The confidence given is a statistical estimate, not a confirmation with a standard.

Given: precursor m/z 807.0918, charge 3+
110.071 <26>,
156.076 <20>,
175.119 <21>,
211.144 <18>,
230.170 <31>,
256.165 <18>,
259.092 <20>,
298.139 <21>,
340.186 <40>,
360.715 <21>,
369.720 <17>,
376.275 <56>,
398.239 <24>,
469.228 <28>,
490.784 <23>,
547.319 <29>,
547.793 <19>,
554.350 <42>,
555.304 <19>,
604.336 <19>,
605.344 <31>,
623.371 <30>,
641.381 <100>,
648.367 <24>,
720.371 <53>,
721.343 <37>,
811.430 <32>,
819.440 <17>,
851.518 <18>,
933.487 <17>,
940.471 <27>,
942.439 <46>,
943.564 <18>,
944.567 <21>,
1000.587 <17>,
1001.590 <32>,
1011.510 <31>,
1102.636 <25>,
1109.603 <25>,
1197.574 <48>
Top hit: (tmt)-GAPVSPLEELGEAEYTGTTIR [almost certain]
Elemental formula: C103[13C]4H172N25[15N]O37; Calculated monoisotopic mass: 2418.2481 Da; Precursor mass error: +2.2 ppm; Matched intensity: 45%; Backbone bonds with an ion: 11 of 20; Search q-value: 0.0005; Species: Oceanidesulfovibrio marinus; Neutral mass: 2418.254 Da; Residues whose order the peaks leave open: G1-V4, P6-L7, G11-E12, G17-I20
Fragment assignments: 175.119 (y1), 230.170 (tag ion), 340.186 (internal PLE), 469.228 (internal PLEE), 547.319 (y5), 554.350 (b4), 623.371 (b5-18), 641.381 (b5), 648.367 (y6), 811.430 (y7), 851.518 (b7), 940.471 (y8), 1011.510 (y9), 1109.603 (b9), 1197.574 (y11)

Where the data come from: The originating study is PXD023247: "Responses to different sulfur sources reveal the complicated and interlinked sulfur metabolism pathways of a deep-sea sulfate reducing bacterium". Source organism: Oceanidesulfovibrio marinus. Sample details: run type: fraction series; strain: CS1; material: cells. Digest: trypsin. Setup: Q Exactive Plus, HCD.